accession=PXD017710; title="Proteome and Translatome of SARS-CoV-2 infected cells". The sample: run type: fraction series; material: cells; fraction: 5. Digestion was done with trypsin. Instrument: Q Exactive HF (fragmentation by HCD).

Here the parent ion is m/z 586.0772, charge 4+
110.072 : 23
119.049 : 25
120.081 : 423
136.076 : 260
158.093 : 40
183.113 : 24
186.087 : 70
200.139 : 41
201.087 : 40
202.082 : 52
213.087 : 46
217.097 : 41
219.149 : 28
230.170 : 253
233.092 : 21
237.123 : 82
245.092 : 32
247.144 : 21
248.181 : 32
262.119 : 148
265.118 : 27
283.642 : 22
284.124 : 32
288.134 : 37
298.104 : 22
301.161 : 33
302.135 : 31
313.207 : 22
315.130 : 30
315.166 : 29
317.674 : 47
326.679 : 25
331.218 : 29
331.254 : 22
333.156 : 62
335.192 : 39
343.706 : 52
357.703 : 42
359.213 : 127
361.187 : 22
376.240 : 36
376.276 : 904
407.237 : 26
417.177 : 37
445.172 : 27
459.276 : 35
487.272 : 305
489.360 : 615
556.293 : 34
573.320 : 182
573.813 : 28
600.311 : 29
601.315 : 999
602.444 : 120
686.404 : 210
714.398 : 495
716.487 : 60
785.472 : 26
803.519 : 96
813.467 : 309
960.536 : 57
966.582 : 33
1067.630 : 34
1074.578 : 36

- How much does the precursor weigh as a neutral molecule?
  The calculation (m/z − 1.00728) × 4 returns 2340.280 Da.

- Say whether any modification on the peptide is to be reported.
  Yes. Modification list: a TMT 6/10/11-plex tag on the N-terminus and a TMT 6/10/11-plex tag on K16.

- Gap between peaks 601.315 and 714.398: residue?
  The gap equals 113.083 and corresponds to leucine or isoleucine (L/I), which has a residue mass of 113.084.

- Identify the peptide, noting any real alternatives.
  (tmt)-EQNIVFNAETYSNLIK(tmt)
P(correct): 0.99
Not ruled out: none close

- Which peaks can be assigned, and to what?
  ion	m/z
imm. F	120.081
imm. Y	136.076
int. NA-CO	158.093
int. NA	186.087
int. AE	201.087
int. SN	202.082
int. VF-CO	219.149
tag ion	230.170
int. TY-CO	237.123
int. VF	247.144
int. FN	262.119
int. TY	265.118
int. AET-H2O	284.124
int. AET	302.135
int. NAE	315.130
int. SNL	315.166
a_1	331.218
int. FNA	333.156
b_1	359.213
int. VFN	361.187
y_1	376.276
a_2	459.276
b_2	487.272
y_2	489.360
a_3	573.320
b_3	601.315
y_3	602.444
a_4	686.404
b_4	714.398
y_4	716.487
a_5	785.472
y_5	803.519
b_5	813.467
b_6	960.536
y_6	966.582
y_7	1067.630
b_7	1074.578